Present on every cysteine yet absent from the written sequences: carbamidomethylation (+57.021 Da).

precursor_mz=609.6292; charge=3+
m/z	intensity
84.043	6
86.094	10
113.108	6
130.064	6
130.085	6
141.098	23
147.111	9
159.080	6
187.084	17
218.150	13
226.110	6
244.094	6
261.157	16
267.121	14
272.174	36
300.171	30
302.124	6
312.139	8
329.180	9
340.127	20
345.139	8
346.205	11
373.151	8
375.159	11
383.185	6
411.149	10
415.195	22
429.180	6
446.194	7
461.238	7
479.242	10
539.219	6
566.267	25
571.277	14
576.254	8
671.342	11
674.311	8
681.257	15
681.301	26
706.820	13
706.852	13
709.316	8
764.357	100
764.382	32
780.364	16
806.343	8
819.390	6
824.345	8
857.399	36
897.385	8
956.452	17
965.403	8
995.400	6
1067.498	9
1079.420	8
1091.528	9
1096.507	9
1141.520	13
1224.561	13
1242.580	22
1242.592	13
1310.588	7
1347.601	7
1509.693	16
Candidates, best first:
1. LWDAVTGQHDKDDQAK, very high, 99%
Modifications: none
Mass error: +3.4 ppm
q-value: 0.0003
Protein: Potassium binding protein Kbp (kbp, P0ADE6)
Protein positions: 14-29
Order taken from the database: A4-V5, G7-Q8, D10-K11
Fragment matches: 764.357 (y14^2); 272.174 (a2); 857.399 (y15^2); 300.171 (b2); 1242.580 (y11); 415.195 (b3); 956.452 (y8); 1509.693 (y14-18); 1224.561 (y11-18); 218.150 (y2); 706.852 (y13^2); 1141.520 (y10); 346.205 (y3); 86.094 (imm L/I); 147.111 (y1); 329.180 (y3-17); 373.151 (internal WDA); 576.254 (y5); 461.238 (y4); 244.094 (internal DQ); 819.390 (y7); 130.085 (y1-17)

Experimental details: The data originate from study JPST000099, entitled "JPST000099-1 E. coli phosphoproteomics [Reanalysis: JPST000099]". The sample was obtained from Escherichia coli. Bacterial proteins digested, phosphopeptides enriched with an optimised protocol, analysed by LC-MS/MS on a TripleTOF 5600. Sample conditions: extract: phosphopeptide enrichment. The peptides come from proteins digested with trypsin. MS instrument: TripleTOF 5600.